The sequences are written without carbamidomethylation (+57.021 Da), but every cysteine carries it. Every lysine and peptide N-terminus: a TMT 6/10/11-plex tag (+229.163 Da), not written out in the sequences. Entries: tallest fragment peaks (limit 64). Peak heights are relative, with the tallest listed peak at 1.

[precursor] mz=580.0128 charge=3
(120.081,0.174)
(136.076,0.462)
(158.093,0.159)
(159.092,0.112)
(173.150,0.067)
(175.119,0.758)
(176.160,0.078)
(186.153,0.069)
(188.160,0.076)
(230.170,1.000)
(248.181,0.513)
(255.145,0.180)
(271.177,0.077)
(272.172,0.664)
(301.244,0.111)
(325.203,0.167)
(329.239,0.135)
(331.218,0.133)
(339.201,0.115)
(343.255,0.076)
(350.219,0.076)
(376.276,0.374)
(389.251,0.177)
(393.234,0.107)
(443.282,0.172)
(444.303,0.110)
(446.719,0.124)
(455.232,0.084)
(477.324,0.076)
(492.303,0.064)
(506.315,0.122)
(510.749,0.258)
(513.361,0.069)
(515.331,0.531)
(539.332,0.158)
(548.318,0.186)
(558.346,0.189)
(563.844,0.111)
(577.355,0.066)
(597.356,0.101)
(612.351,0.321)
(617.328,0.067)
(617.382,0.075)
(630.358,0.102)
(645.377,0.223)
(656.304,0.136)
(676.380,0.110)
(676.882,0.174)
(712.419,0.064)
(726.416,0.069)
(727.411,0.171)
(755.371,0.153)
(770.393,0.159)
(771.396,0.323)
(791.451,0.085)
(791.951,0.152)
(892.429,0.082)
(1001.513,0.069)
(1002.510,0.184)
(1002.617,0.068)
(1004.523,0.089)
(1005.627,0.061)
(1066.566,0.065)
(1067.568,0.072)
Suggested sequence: TINSPLRPN[Deamidated]QVIR - very high, 99%
Chemical formula: C73[13C]4H133N22[15N]O22 | Precursor mass error: +3.8 ppm | Bond coverage: 9 of 12 | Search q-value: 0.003 | Order not fixed by the main ion series: P5-R7, V11-I12
Peak annotations:
175.119	y1 +R
515.331	y4 +QVI
630.358	y5 +N[Deamidated]
727.411	y6 +P
331.218	b1 +T
444.303	b2 +I
558.346	b3 +N
645.377	b4 +S
506.315	b7++ +PLR
612.351	b9++ +PN[Deamidated]
676.380	b10++ +Q
158.093	y1-NH3
271.177	y2-NH3
617.382	a4
230.170	cleaved tag
676.882	b10++ isotope

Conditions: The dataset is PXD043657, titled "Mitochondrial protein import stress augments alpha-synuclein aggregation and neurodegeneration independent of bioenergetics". The sample was prepared from Mus musculus. Sample conditions: material: spinal cord, Triton X-100 insoluble fraction; extract: 0.5% Triton X-100 insoluble fraction. Proteolysis was carried out with trypsin. The experiment used Orbitrap Fusion Lumos as its mass spectrometer.